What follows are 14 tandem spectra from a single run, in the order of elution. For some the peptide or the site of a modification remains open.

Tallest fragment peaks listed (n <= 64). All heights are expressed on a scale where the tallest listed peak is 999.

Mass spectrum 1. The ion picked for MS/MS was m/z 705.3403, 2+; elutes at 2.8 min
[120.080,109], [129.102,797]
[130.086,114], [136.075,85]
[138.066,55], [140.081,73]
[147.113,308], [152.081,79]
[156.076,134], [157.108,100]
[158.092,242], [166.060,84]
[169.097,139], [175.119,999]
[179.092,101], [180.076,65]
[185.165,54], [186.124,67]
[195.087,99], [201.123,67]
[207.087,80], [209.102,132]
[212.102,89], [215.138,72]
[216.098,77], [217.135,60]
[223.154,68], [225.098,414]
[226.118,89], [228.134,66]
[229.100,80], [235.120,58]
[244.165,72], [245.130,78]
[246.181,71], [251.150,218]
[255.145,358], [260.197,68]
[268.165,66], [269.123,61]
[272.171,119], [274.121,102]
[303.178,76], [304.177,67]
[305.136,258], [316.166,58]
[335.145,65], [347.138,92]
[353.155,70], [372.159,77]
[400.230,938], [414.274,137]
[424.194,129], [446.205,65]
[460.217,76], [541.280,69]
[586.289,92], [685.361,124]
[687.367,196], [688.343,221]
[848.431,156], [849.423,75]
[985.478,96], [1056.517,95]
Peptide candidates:
* HSQAHYVADGAPR via the M+1 peak (confidence 99%)
PTMs: none
Formula: C60H89N21O19
Source protein: Fumarate reductase flavoprotein subunit (ACCUM_1531, A0A5S4EIZ8)
Position in protein: 549-561
Order not shown by the fragments: H1-S2, A8-D9, G10-A11
Explained peaks: immonium Y = 136.075; y1-H2O = 157.108; y1-NH3 = 158.092; internal-AP = 169.097; y1 = 175.119; b2-H2O = 207.087; internal-AH = 209.102; internal-SQ = 216.098; b2 = 225.098; internal-GAP = 226.118; y2-NH3 = 255.145; y2 = 272.171; b3-H2O = 335.145; b3 = 353.155; y4 = 400.230; b4 = 424.194; y6 = 586.289; y7 = 685.361; y8 = 848.431; y9 = 985.478; y10 = 1056.517

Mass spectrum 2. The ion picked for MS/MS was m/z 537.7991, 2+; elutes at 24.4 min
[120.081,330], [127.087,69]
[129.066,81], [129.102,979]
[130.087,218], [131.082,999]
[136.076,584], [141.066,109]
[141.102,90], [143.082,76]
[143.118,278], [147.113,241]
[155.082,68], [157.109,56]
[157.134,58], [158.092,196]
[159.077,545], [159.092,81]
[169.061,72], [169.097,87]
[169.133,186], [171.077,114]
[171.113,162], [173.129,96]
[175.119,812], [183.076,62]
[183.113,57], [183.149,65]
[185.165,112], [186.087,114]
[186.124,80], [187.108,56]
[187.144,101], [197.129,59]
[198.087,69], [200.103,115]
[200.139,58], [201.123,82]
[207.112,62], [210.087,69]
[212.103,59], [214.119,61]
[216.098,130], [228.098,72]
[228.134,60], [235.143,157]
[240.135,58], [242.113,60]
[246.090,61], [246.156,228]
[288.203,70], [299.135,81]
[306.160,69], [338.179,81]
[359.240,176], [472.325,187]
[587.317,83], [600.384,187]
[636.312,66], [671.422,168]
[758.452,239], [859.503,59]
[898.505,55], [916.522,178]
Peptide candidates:
* SAGTSAQLLAR (confidence 75%)
* none of these (confidence 25%)
Explained peaks: internal-AG = 129.066; a2 = 131.082; b2-H2O = 141.066; y1-H2O = 157.109; y1-NH3 = 158.092; b2 = 159.077; y1 = 175.119; b3-H2O = 198.087; internal-AQ = 200.103; b3 = 216.098; y2 = 246.156; b4-H2O = 299.135; y3 = 359.240; y4 = 472.325; y5 = 600.384; y6 = 671.422; y7 = 758.452; y8 = 859.503; y9-H2O = 898.505; y9 = 916.522

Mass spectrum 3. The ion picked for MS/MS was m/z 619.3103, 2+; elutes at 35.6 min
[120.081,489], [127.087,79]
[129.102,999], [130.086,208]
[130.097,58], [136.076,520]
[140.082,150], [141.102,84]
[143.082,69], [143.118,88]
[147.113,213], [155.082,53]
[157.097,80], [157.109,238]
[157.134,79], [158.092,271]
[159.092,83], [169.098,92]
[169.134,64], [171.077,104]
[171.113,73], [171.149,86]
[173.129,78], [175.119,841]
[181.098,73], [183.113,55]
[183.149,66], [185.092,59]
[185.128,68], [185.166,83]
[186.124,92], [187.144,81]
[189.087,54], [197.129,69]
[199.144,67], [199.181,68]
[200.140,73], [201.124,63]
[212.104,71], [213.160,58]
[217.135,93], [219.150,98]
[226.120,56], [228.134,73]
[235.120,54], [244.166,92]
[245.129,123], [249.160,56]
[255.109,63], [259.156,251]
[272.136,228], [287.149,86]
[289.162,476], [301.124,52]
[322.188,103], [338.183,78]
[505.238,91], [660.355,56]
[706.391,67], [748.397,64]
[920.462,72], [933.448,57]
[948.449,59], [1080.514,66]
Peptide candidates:
* RFWIESENR via the M+1 peak (confidence 99%)
PTMs: none
Formula: C55H81N17O16
Source protein: Large ribosomal subunit protein bL28 (rpmB, A0A5S4ES78)
Position in protein: 71-79
Order not shown by the fragments: W3-E5, S6-E7
Explained peaks: immonium F = 120.081; y1-H2O = 157.109; y1-NH3 = 158.092; immonium W = 159.092; y1 = 175.119; y2-NH3 = 272.136; b2-NH3 = 287.149; y2 = 289.162; y4 = 505.238; a7 = 920.462; y7 = 933.448; b7 = 948.449; y8 = 1080.514

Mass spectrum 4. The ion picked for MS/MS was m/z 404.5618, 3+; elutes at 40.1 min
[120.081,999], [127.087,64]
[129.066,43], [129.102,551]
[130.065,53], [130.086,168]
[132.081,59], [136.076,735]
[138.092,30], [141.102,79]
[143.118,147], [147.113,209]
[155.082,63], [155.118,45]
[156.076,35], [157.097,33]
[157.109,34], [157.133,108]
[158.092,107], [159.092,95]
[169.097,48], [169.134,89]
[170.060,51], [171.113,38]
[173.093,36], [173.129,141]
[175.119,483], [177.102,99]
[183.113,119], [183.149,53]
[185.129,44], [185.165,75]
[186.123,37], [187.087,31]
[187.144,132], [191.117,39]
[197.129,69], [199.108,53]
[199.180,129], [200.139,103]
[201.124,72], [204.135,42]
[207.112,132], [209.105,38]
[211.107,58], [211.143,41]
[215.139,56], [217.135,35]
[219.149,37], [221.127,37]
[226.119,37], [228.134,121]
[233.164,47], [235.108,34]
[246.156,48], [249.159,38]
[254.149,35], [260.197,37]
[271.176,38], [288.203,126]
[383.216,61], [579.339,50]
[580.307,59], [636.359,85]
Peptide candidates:
* INLAYGPVHAR via the M+1 peak (confidence 80%)
* none of these (confidence 20%)
Explained peaks: immonium Y = 136.076; y1-H2O = 157.109; y1-NH3 = 158.092; y1 = 175.119; a2 = 200.139; b2-NH3 = 211.107; b2 = 228.134; y2 = 246.156; internal-GPV = 254.149; y3 = 383.216; y5 = 579.339; y6 = 636.359

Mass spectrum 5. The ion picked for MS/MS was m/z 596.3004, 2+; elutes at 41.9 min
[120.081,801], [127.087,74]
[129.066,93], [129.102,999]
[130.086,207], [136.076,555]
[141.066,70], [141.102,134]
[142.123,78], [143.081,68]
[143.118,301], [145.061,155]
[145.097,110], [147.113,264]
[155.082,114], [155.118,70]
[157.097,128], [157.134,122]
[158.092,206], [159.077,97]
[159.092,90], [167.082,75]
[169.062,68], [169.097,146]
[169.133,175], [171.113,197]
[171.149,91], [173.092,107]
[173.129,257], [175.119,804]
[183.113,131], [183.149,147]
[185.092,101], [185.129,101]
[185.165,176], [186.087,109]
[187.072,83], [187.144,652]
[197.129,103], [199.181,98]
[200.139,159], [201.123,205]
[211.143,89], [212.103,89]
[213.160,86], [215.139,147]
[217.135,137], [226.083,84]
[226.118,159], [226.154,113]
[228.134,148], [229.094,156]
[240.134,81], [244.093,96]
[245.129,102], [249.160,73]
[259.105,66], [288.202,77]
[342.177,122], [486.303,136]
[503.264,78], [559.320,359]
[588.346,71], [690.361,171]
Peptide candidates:
* SGENIMPSSIR via the M+1 peak (confidence 98%)
PTMs: none
Formula: C48H83N15O18S
Order not shown by the fragments: S1-G2, E3-I5, P7-S9
Explained peaks: b2 = 145.061; y1-NH3 = 158.092; y1 = 175.119; y2 = 288.202; y5 = 559.320; y6 = 690.361

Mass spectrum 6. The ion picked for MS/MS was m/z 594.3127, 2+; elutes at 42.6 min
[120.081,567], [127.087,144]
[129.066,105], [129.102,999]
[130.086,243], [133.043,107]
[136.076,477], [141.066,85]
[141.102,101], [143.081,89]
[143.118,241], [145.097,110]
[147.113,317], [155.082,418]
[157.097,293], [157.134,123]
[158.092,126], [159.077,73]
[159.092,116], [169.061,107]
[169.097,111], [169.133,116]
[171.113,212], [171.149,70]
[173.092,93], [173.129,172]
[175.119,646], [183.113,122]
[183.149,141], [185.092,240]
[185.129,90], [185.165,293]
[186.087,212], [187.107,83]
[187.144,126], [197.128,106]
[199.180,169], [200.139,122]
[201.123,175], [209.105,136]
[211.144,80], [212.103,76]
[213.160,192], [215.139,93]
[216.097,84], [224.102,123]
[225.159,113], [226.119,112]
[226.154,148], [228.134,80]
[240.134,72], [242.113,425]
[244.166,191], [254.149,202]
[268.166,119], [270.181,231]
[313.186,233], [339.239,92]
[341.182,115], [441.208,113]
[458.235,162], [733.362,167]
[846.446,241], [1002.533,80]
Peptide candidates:
* SPGVIFQPGER via the M+1 peak (confidence 90%)
PTMs: none
Formula: C53H83N15O16
Source protein: DNA-directed RNA polymerase subunit beta (rpoB, R4Z4H7)
Position in protein: 142-152
Order not shown by the fragments: S1-P2, F6-Q7, P8-E10
Explained peaks: immonium F = 120.081; a2 = 157.097; y1-NH3 = 158.092; y1 = 175.119; b2 = 185.092; b3-H2O = 224.102; b3 = 242.113; internal-PGV = 254.149; internal-GVI = 270.181; a4 = 313.186; b4 = 341.182; y4-NH3 = 441.208; y4 = 458.235; y6 = 733.362; y7 = 846.446; y9 = 1002.533

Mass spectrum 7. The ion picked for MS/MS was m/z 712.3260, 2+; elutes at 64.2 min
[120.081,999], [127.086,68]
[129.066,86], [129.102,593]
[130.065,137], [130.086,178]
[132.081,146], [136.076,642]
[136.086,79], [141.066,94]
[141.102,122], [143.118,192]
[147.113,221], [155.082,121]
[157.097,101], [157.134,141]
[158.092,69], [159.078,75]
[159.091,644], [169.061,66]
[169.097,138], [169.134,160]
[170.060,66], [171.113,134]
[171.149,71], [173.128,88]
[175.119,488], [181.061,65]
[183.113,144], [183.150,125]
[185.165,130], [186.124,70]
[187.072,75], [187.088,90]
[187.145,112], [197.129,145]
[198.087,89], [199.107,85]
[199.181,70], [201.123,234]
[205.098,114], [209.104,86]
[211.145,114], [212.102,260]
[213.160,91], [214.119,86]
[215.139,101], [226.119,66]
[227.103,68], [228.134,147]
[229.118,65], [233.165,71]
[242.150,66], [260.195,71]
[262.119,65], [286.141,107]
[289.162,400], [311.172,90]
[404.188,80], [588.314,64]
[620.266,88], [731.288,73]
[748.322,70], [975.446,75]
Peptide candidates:
* FGGWNLQTDDNR via the M+1 peak (confidence 99%)
PTMs: none
Formula: C61H87N19O21
Source protein: VCBS repeat-containing protein (IPN02_13910, A0A936TE02)
Position in protein: 381-392
Order not shown by the fragments: F1-G2, N5-L6, T8-D9
Explained peaks: immonium F = 120.081; y1-NH3 = 158.092; immonium W = 159.091; y1 = 175.119; b2-H2O = 187.088; b2 = 205.098; b3 = 262.119; y2 = 289.162; y3 = 404.188; y5 = 620.266; y6-NH3 = 731.288; y6 = 748.322; y8 = 975.446

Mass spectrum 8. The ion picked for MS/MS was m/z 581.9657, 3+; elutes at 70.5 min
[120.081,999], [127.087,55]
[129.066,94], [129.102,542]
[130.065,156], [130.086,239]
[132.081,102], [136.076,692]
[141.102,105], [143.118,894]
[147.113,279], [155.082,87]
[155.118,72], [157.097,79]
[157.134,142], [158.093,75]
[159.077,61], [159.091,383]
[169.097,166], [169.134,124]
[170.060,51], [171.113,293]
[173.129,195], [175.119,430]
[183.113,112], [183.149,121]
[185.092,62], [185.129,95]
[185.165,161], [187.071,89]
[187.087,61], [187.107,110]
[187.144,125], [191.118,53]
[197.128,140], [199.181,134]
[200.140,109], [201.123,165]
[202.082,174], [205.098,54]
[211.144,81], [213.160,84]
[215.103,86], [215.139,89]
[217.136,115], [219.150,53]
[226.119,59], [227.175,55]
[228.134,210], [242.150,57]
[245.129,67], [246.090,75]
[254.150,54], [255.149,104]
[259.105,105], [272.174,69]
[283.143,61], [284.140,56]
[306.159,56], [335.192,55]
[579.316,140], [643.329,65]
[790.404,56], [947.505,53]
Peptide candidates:
* GLGLGADGYMTKPFSTK via the M+1 peak (confidence 60%)
* none of these (confidence 40%)
Explained peaks: immonium F = 120.081; internal-GA = 129.066; y1-H2O = 129.102; y1-NH3 = 130.086; immonium Y = 136.076; a2 = 143.118; y1 = 147.113; internal-AD-CO = 159.077; b2 = 171.113; internal-AD = 187.071; a3 = 200.140; internal-PF-CO = 217.136; b3 = 228.134; internal-LGA = 242.150; internal-PF = 245.129; y3 = 335.192; y5 = 579.316

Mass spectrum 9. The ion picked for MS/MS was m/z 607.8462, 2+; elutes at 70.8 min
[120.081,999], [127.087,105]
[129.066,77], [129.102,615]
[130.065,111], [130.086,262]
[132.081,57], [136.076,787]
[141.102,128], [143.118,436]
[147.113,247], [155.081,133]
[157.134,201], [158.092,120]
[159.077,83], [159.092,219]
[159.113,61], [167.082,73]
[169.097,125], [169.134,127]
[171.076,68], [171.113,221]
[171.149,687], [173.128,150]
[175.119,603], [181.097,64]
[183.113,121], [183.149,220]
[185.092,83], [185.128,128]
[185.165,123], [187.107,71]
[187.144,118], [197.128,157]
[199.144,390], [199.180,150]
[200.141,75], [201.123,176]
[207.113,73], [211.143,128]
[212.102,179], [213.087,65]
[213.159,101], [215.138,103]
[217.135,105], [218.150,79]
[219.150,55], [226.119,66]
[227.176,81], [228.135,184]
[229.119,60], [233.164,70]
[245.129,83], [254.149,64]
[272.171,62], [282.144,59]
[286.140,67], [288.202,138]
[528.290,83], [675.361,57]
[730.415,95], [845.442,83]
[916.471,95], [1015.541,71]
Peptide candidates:
* VVVADAEEILR via the M+1 peak (confidence 99%)
PTMs: none
Formula: C53H92N14O18
Order not shown by the fragments: A6-I9
Explained peaks: y1-NH3 = 158.092; a2 = 171.149; y1 = 175.119; b2 = 199.144; internal-VAD = 286.140; y2 = 288.202; y6 = 730.415; y7 = 845.442; y8 = 916.471; y9 = 1015.541

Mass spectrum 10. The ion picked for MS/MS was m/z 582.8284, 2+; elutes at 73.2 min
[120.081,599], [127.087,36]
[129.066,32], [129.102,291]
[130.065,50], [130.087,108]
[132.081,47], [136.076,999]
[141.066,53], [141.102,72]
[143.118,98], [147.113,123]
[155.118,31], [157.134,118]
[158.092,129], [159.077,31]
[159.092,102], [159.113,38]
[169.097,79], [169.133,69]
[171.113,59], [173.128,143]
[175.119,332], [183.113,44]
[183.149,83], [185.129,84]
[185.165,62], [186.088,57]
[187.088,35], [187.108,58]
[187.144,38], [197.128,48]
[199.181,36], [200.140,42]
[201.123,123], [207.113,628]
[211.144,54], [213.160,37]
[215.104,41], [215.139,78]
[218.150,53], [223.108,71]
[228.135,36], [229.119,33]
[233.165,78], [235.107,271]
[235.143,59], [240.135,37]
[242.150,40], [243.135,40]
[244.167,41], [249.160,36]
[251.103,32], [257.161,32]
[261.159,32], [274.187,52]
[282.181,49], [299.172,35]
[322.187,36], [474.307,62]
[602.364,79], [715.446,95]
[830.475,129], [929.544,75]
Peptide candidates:
* AYVDIQSIVR via the M+1 peak (confidence 99%)
PTMs: none
Formula: C52H86N14O16
Source protein: S-adenosylmethionine synthase (metK, R4Z240)
Position in protein: 61-70
Order not shown by the fragments: A1-Y2, S7-I8
Explained peaks: immonium Y = 136.076; y1-NH3 = 158.092; internal-SI-CO = 173.128; y1 = 175.119; internal-SI-H2O = 183.113; internal-IV-CO = 185.165; internal-VD-CO = 187.108; internal-SI = 201.123; a2 = 207.113; internal-IV = 213.160; internal-VD = 215.104; internal-DI = 229.119; b2 = 235.107; internal-IQ = 242.150; y2-NH3 = 257.161; y2 = 274.187; y4 = 474.307; y5 = 602.364; y6 = 715.446; y7 = 830.475; y8 = 929.544

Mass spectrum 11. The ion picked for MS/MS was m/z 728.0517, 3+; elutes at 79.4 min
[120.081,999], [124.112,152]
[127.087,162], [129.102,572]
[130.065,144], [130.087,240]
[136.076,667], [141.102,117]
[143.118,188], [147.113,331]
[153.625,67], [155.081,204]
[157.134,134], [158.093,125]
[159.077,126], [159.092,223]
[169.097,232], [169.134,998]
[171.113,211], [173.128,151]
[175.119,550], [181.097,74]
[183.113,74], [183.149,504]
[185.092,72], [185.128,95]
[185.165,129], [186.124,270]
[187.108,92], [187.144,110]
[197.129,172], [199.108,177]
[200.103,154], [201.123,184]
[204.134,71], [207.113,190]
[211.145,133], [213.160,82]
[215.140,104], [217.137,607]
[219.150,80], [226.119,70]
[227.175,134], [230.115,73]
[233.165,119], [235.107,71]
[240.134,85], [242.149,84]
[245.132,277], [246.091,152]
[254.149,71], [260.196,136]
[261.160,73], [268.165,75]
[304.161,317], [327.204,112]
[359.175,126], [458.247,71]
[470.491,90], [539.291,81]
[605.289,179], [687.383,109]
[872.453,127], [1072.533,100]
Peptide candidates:
* IMNVLGRPIDEAGPIATEER via the M+1 peak (confidence 85%)
* none of these (confidence 15%)
PTMs: none
Formula: C93H157N27O31S
Source protein: ATP synthase subunit beta (atpD, A0A5S4ENN3)
Position in protein: 94-113
Order not shown by the fragments: I1-M2, L5-D10, E11-A12, G13-I15, A16-E18
Explained peaks: y1-NH3 = 158.093; y1 = 175.119; a2 = 217.137; b2 = 245.132; y2 = 304.161; b3 = 359.175; b4 = 458.247; y5 = 605.289; y8 = 872.453; y10 = 1072.533

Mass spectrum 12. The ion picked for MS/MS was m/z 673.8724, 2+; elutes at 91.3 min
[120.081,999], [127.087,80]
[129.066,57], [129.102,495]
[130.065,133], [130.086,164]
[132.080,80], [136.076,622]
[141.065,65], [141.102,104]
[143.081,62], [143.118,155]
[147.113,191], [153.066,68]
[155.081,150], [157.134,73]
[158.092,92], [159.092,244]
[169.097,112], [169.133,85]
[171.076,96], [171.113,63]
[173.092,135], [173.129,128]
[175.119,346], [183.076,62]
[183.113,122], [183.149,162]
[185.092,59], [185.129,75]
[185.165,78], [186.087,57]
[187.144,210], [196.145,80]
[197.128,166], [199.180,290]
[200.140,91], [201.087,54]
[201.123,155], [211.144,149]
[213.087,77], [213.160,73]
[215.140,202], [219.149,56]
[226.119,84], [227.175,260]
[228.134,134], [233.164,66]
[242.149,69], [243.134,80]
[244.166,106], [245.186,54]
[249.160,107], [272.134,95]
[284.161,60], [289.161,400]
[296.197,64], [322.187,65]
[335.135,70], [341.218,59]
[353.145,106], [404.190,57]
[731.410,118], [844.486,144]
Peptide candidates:
* EASTLLTLIDNR via the M+1 peak (confidence 99%)
PTMs: none
Formula: C57H100N16O21
Order not shown by the fragments: E1-A2, S3-L5, T7-I9
Explained peaks: y1-NH3 = 158.092; a2 = 173.092; y1 = 175.119; b2-H2O = 183.076; b2 = 201.087; y2-NH3 = 272.134; y2 = 289.161; y3 = 404.190; y6 = 731.410; y7 = 844.486

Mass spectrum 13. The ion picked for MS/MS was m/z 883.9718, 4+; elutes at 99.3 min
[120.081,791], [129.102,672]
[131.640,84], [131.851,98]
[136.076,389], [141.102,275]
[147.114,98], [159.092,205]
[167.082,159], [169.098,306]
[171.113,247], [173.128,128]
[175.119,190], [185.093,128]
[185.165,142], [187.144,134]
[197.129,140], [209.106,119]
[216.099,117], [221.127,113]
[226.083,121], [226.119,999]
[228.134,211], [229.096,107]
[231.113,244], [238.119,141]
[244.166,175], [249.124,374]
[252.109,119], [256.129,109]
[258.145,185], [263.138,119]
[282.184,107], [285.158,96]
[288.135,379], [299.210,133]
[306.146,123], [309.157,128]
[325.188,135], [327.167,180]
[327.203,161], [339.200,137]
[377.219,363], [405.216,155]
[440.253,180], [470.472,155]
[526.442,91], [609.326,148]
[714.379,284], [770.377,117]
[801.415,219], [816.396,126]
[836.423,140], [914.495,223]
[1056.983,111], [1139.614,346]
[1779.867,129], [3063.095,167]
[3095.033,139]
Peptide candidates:
* VAGVVGHLNSGTTIPASAIYNQAGLPQISPSATNPK via the M+2 peak (confidence 75%)
* VAGVVGHLNSGTTIPASAIYN[+0.9840]QAGLPQISPSATNPK via the M+1 peak (confidence 5%)
* VAGVVGHLN[+0.9840]SGTTIPASAIYNQAGLPQISPSATNPK via the M+1 peak (confidence 5%)
* none of these (confidence 15%)
Deamidation and a 13C precursor both add about 1 Da.
Source protein: Leucine-, isoleucine-, valine-, threonine-, and alanine-binding protein (braC_3, A0A080LRC0)
Position in protein: 122-157
Explained peaks, taking the likeliest candidate: y1-H2O = 129.102; immonium Y = 136.076; y1 = 147.114; b2 = 171.113; y4-H2O++ = 221.127; b3 = 228.134; internal-PAS-H2O = 238.119; y2 = 244.166; internal-PAS = 256.129; internal-IPA = 282.184; a4 = 299.210; internal-PASA = 327.167; b4 = 327.203; internal-PASAI = 440.253; y7 = 714.379; y8 = 801.415; y9 = 914.495; y11 = 1139.614

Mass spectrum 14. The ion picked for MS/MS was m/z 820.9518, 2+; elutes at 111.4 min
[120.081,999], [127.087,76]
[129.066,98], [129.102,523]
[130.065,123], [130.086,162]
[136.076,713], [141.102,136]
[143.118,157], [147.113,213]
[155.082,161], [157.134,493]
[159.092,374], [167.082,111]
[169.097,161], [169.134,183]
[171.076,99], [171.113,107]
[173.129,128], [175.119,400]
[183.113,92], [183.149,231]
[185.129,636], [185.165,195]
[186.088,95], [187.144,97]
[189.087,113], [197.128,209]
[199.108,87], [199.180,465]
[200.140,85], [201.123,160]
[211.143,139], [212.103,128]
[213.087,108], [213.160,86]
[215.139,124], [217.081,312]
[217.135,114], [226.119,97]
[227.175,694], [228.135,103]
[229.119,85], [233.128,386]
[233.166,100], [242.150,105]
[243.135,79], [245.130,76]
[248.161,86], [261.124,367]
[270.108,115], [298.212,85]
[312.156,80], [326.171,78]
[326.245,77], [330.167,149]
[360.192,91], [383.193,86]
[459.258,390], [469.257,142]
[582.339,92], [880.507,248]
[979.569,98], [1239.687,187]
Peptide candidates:
* IATDPYVGQLIFFR via the M+1 peak (confidence 99%)
PTMs: none
Formula: C79H118N18O20
Order not shown by the fragments: I1-A2, T3-D4, P5-Y6, G8-L10
Explained peaks: immonium F = 120.081; immonium Y = 136.076; a2 = 157.134; y1 = 175.119; b2 = 185.129; internal-PYV = 360.192; b4-H2O = 383.193; y3 = 469.257; y4 = 582.339; y7 = 880.507; y8 = 979.569; y10 = 1239.687

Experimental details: Sample conditions: organism: wastewater treatment plant microbial community; extract: total protein, tryptic peptides. Digest: trypsin. The mass spectrometer used was Q Exactive Plus, with HCD as the fragmentation method.